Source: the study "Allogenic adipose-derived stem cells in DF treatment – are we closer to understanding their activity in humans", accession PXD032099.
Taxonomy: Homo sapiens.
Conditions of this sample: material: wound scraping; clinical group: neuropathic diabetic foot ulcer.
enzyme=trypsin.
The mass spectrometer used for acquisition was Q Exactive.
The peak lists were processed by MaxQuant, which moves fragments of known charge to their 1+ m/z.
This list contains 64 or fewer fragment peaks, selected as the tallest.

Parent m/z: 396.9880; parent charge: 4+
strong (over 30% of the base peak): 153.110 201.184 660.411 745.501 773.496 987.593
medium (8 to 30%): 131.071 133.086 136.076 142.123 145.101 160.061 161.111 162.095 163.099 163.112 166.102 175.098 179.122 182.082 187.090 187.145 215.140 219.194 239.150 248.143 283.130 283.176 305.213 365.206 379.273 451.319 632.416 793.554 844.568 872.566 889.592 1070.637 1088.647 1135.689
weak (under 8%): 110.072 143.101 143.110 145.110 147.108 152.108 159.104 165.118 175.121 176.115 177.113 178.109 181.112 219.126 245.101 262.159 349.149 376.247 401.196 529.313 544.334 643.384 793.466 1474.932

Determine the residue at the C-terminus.
K = lysine.

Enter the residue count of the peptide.
8 residues.

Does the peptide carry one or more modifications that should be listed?
Yes, record an iTRAQ 8-plex tag on the N-terminus, oxidation on M7 and an iTRAQ 8-plex tag on K8.

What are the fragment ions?
987.593 -> b_6, 660.411 -> b_3, 773.496 -> b_4, 745.501 -> a_4, 872.566 -> b_5, 451.319 -> y_1, 305.213 -> cleaved tag, 844.568 -> a_5, 632.416 -> a_3, 643.384 -> b_3-17

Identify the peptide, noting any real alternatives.
(+304.21)-RAQLVDM(+15.99)K(+304.21)
Confidence in the match: confident

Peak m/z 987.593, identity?
The ion observed at m/z 987.593 is b_6. It represents the first 6 residues (RAQLVD), charge 1+.

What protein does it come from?
Fibrinogen alpha chain (FGA, P02671), residues 160 to 167.